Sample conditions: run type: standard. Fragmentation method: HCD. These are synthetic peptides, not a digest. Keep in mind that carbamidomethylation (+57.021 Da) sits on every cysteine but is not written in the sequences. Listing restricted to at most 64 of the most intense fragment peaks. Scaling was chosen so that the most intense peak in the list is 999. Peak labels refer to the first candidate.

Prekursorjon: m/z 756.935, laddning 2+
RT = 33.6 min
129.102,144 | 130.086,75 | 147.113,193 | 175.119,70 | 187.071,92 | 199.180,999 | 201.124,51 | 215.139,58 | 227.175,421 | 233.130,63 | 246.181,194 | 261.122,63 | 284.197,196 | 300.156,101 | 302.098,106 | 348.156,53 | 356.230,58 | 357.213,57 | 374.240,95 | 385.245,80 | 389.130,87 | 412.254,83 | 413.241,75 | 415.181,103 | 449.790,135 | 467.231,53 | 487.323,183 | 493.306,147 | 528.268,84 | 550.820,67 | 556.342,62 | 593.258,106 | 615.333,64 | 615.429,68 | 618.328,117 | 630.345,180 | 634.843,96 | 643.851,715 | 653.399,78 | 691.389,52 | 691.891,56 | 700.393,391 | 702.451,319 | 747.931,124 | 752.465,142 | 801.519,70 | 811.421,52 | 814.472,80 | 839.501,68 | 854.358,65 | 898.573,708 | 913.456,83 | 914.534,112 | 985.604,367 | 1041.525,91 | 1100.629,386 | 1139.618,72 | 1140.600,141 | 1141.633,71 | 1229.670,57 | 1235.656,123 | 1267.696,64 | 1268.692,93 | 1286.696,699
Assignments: [(129.102, "y1-18"), (130.086, "y1-17"), (147.113, "y1"), (187.071, "internal GE"), (199.180, "a2"), (227.175, "b2"), (246.181, "y2"), (284.197, "b3"), (300.156, "internal LGE"), (302.098, "internal GED"), (356.230, "y3-18"), (357.213, "y3-17"), (374.240, "y3"), (385.245, "a4"), (389.130, "internal GEDS"), (412.254, "internal PVSK"), (413.241, "b4"), (415.181, "internal LGED"), (449.790, "y8(2+)"), (487.323, "y4"), (493.306, "y9(2+)"), (528.268, "b5"), (550.820, "y10(2+)"), (634.843, "y12-18(2+)"), (643.851, "y12(2+)"), (653.399, "internal PVSKLQ"), (691.389, "y13-18(2+)"), (691.891, "y13-18(2+) M+1"), (700.393, "y13(2+)"), (702.451, "y6"), (747.931, "prec-18(2+)"), (801.519, "y7"), (811.421, "b8"), (898.573, "y8"), (985.604, "y9"), (1100.629, "y10"), (1229.670, "y11"), (1267.696, "b12"), (1268.692, "y12-18"), (1286.696, "y12")]
Sequences that fit:
1. LLGEDSPVSKLQVK - 0.99
Chemical formula: C67H117N17O22
Bond coverage: 12 of 13
Neutral mass: 1511.855 Da